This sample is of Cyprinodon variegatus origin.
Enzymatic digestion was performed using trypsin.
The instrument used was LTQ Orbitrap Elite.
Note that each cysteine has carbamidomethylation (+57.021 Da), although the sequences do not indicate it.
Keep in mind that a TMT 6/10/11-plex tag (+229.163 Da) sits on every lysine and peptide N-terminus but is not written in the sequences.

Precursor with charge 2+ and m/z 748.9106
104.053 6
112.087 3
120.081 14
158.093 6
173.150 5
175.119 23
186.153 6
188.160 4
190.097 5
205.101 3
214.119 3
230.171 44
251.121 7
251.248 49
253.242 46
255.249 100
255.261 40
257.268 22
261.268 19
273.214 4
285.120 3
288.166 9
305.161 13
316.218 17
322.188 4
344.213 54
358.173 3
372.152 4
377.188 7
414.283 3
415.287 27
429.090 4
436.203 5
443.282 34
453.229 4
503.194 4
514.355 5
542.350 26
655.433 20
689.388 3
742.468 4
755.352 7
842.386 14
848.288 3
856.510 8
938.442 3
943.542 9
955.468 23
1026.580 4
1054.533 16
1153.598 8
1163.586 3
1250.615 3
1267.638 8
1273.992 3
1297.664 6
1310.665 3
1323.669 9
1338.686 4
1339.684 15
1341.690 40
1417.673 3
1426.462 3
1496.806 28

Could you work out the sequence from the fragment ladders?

Precursor m/z 748.9106, charge 2+, neutral mass 1495.807 Da.

y series, read from the C-terminus, starting from water plus a proton (19.018):
y1 175.119: +156.101 = R
y2 322.188: +147.069 = F
y3 453.229: +131.041 = M
y? 755.352: +302.123 = a stretch that the mass alone does not identify
y? 842.386: +87.034 = S
y? 955.468: +113.082 = L/I
y? 1054.533: +99.065 = V
y? 1153.598: +99.065 = V
The last y ion falls 343.22 short of MH+, which corresponds to N with the terminal +229.16

b series from the N-terminal end, starting value H+ (1.007):
b1 344.213: +343.206 = N with the terminal +229.16
b2 443.282: +99.069 = V
b3 542.350: +99.068 = V
b4 655.433: +113.083 = L/I
b5 742.468: +87.035 = S
b? 856.510: +114.042 = maybe N, or G + G
b? 943.542: +87.032 = S

Across the two ladders, b 943.542 to the complement of y 453.229: 101.05 = T

From these steps alone: NVVLS(114.042 Da)STMFR. Mass does not tell L from I, so L stands for either.

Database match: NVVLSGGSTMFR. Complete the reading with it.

The gap of 114.042 is GG, calculated 114.043.
The whole peptide comes to 1495.802 Da, against 1495.807 measured.

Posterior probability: 0.99
Explained peaks: 104.053 is M immonium; 112.087 is R-NH3 immonium; 120.081 is F immonium; 158.093 is y1-NH3; 175.119 is y1; 230.171 is whole tag; 305.161 is y2-NH3; 316.218 is a1; 322.188 is y2; 344.213 is b1; 415.287 is a2; 436.203 is y3-NH3; 443.282 is b2; 453.229 is y3; 514.355 is a3; 542.350 is b3; 655.433 is b4; 742.468 is b5; 755.352 is y7; 842.386 is y8; 856.510 is b7; 938.442 is y9-NH3; 943.542 is b8; 955.468 is y9; 1026.580 is b9-H2O; 1054.533 is y10; 1153.598 is y11; 1496.806 is precursor